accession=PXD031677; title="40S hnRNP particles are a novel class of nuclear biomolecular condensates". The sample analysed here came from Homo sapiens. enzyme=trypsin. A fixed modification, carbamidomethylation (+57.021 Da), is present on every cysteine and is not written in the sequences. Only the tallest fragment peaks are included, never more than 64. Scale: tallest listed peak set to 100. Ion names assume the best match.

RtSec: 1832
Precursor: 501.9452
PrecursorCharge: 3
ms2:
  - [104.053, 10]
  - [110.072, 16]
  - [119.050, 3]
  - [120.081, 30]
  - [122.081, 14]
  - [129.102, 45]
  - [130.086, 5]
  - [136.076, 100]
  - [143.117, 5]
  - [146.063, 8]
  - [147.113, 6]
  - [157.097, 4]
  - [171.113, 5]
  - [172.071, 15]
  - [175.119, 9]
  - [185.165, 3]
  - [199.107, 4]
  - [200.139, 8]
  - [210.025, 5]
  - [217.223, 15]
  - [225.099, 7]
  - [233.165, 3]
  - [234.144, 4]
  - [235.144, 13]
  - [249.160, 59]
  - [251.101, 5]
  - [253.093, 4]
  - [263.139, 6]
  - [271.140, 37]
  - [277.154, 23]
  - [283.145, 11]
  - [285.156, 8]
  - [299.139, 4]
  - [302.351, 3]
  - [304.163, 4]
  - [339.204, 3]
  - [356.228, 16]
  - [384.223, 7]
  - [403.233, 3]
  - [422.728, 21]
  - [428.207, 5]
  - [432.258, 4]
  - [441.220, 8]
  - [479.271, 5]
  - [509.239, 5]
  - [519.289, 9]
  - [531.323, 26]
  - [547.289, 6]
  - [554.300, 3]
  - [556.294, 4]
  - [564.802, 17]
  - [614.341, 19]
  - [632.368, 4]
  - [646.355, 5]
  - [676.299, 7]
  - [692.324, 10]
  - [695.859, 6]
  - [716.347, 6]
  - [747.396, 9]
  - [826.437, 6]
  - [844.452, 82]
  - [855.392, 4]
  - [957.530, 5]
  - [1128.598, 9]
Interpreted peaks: [(129.102, "y1-H2O"), (130.086, "y1-NH3"), (136.076, "imm Y"), (147.113, "y1"), (157.097, "internal VG"), (171.113, "internal PT-CO"), (172.071, "internal GN"), (199.107, "internal PT"), (235.144, "internal YV-CO"), (249.160, "a2"), (263.139, "internal YV"), (271.140, "internal VGN"), (277.154, "b2"), (285.156, "internal GNL"), (384.223, "internal VGNL"), (422.728, "y7++"), (432.258, "y3"), (479.271, "y8++"), (519.289, "a5"), (531.323, "y4"), (547.289, "b5"), (556.294, "y10-NH3++"), (564.802, "y10++"), (614.341, "y11++"), (646.355, "y5"), (695.859, "y12++"), (747.396, "y6"), (826.437, "y7-H2O"), (844.452, "y7"), (957.530, "y8"), (1128.598, "y10")]
Match: IYVGNLPTDVREK (secure)
Formula: C67H110N18O21; Calculated monoisotopic mass: 1502.8093 Da; Matched intensity: 70%; Bond coverage: 10 of 12; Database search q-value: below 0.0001; Protein: Serine/arginine-rich splicing factor 9 (SRSF9, Q13242); Position in protein: 16-28; Species: Homo sapiens; Observed mass: 1502.814 Da; Order taken from the database: G4-N5, R11-E12